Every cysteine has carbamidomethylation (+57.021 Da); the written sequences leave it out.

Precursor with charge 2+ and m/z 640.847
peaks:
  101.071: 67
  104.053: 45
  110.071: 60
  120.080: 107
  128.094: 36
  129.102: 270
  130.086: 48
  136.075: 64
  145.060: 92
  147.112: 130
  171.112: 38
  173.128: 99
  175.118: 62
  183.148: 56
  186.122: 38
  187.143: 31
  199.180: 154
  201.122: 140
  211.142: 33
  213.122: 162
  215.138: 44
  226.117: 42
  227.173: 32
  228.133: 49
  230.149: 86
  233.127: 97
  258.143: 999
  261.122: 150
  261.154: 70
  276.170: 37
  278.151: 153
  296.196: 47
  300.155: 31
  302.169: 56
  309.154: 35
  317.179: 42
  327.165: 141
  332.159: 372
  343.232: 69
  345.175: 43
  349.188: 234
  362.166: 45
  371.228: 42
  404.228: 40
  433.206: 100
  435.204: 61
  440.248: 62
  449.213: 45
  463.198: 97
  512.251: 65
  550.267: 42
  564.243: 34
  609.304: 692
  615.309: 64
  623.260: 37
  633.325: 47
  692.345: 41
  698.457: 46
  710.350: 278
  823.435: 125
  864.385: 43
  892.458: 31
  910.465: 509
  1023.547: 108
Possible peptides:
* SGLISITPYAMK - 0.99
Modifications: none
Elemental formula: C58H97N13O17S
Share of listed intensity explained: 76%
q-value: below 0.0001
Measured neutral mass: 1279.679 Da
Explained peaks: 104.053 [immonium M]; 129.102 [y1-H2O]; 130.086 [y1-NH3]; 136.075 [immonium Y]; 145.060 [b2]; 147.112 [y1]; 171.112 [internal GL]; 173.128 [internal IS-CO]; 187.143 [internal IT-CO]; 199.180 [internal LI-CO]; 201.122 [internal IS]; 215.138 [internal IT]; 227.173 [internal LI]; 230.149 [a3]; 258.143 [b3]; 261.122 [y2-NH3]; 278.151 [y2]; 302.169 [internal SIT]; 332.159 [y3-NH3]; 343.232 [a4]; 349.188 [y3]; 362.166 [internal TPY]; 371.228 [b4]; 433.206 [internal TPYA]; 440.248 [b5-H2O]; 463.198 [internal PYAM]; 512.251 [y4]; 609.304 [y5]; 692.345 [y6-H2O]; 710.350 [y6]; 823.435 [y7]; 892.458 [y8-H2O]; 910.465 [y8]; 1023.547 [y9]

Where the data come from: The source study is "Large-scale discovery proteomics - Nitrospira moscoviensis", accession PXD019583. The sample comes from Nitrospira moscoviensis. Recorded for this sample: run type: fraction series; strain: M-1; genome: NZ_CP011801.1; material: cells; medium: NOB mineral salts medium with nitrite; setting: membrane bioreactor, steady state; extract: soluble protein fraction, high pH reversed-phase fractionated; fraction: high pH fraction 6. Enzyme: trypsin. Instrument = Q Exactive.